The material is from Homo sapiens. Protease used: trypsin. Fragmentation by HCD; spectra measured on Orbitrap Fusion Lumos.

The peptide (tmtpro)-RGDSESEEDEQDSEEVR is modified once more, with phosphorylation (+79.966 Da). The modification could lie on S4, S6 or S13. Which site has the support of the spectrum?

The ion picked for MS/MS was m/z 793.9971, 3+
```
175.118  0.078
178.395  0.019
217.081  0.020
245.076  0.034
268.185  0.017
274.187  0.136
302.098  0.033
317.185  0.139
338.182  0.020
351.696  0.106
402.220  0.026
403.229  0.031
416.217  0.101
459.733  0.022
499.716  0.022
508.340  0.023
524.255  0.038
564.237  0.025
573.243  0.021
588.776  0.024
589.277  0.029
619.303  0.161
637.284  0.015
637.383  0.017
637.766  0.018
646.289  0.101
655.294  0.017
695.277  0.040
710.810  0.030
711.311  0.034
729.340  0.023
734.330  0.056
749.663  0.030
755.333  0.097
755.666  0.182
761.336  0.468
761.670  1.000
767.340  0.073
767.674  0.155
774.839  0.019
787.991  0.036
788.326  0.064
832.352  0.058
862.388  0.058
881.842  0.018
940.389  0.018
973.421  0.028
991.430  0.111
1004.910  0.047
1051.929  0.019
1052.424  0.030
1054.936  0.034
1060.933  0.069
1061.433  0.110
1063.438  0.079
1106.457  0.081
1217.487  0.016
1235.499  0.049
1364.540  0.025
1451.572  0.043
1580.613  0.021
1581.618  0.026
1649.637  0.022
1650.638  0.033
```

(tmtpro)-RGDS(ph)ESEEDEQDSEEVR, modified at S4. Compatible with y12 at 1451.572 and y13 at 1580.613: S4. Not compatible: S6. y5 at 619.303, y8 at 991.430 and y9 at 1106.457 will fit S4 but will not fit S13.

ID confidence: near certain, 99%
Assigned peaks: 761.670 is precursor-98(3+) 13C; 761.336 is precursor-98(3+); 619.303 is y5; 317.185 is b3(2+); 274.187 is y2; 991.430 is y8; 351.696 is b4-98(2+); 646.289 is b9-98(2+); 416.217 is b5-98(2+); 1106.457 is y9; 175.118 is y1; 788.326 is precursor-17(3+); 832.352 is b12-98(2+); 862.388 is y7; 734.330 is y6; 1235.499 is y10; 1004.910 is b15-98(2+); 1451.572 is y12; 695.277 is b9(2+); 524.255 is b7-98(2+); 787.991 is precursor-18(3+); 711.311 is b10-98(2+) 13C; 245.076 is internal-ED; 1650.638 is y14-98 13C; 403.229 is y3; 710.810 is b10-98(2+); 589.277 is b8-98(2+) 13C; 973.421 is y8-18; 1581.618 is y13 13C; 1364.540 is y11; 564.237 is b7-18(2+); 588.776 is b8-98(2+); 499.716 is b6-18(2+); 1649.637 is y14-98; 459.733 is b6-98(2+); 1580.613 is y13; 573.243 is b7(2+); 217.081 is internal-ES; 774.839 is b11-98(2+); 940.389 is b14-98(2+); 637.766 is b8(2+); 1217.487 is y10-18